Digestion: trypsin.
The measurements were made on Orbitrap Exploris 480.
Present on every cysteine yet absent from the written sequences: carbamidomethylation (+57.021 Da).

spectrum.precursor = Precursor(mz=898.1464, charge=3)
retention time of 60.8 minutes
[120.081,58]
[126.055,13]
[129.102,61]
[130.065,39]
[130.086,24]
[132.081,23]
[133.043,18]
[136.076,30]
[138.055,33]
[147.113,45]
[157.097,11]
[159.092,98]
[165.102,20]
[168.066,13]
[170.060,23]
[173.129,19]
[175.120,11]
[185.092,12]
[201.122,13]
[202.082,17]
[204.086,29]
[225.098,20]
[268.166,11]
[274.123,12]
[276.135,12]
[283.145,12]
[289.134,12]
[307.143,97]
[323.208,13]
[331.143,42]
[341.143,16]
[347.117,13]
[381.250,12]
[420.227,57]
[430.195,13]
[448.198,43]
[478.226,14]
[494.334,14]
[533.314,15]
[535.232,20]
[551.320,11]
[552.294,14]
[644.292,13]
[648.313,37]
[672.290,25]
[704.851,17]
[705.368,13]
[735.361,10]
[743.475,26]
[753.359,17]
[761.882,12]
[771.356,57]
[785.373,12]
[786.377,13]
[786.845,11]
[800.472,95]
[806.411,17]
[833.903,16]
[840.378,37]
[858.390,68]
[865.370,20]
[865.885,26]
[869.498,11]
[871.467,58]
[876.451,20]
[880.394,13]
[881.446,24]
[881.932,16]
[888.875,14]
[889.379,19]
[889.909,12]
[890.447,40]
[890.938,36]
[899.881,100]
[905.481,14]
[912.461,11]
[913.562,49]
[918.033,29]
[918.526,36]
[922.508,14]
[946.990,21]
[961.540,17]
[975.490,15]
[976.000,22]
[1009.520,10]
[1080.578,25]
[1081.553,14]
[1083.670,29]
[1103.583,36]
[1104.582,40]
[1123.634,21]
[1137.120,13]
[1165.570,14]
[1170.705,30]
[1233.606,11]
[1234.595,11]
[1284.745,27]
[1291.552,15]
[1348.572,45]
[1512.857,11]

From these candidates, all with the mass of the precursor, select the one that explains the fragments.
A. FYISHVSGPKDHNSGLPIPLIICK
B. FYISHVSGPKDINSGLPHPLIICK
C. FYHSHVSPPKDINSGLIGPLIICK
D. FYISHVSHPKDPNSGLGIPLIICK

FYHSHVSPPKDINSGLIGPLIICK, option C.

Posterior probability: 0.99
Annotated peaks: 120.081 F immonium, 129.102 y1-H2O, 130.086 y1-NH3, 133.043 C(cam) immonium, 136.076 Y immonium, 147.113 y1, 157.097 internal-SP-CO, 185.092 internal-SP, 202.082 internal-NS, 225.098 internal-HS, 268.166 internal-IGP, 274.123 internal-IC, 283.145 a2, 289.134 y2-H2O, 307.143 y2, 323.208 internal-PPK, 381.250 internal-LIGP, 420.227 y3, 430.195 b3-H2O, 448.198 b3, 478.226 b8^2+, 533.314 y4, 535.232 b4, 551.320 internal-PPKDI, 644.292 a5, 648.313 b11^2+, 672.290 b5, 704.851 b12^2+, 753.359 b6-H2O, 761.882 b13^2+, 771.356 b6, 800.472 y7, 833.903 b15^2+, 840.378 b7-H2O, 858.390 b7, 869.498 y16^2+, 881.446 b16-H2O^2+, 881.932 b16-NH3^2+, 890.447 b16^2+, 913.562 y8, 918.033 y17^2+, 946.990 b17^2+, 961.540 y18^2+, 975.490 b18^2+, 976.000 b18^2+ isotope, 1080.578 b20^2+, 1083.670 y10, 1137.120 b21^2+, 1170.705 y11, 1284.745 y12, 1512.857 y14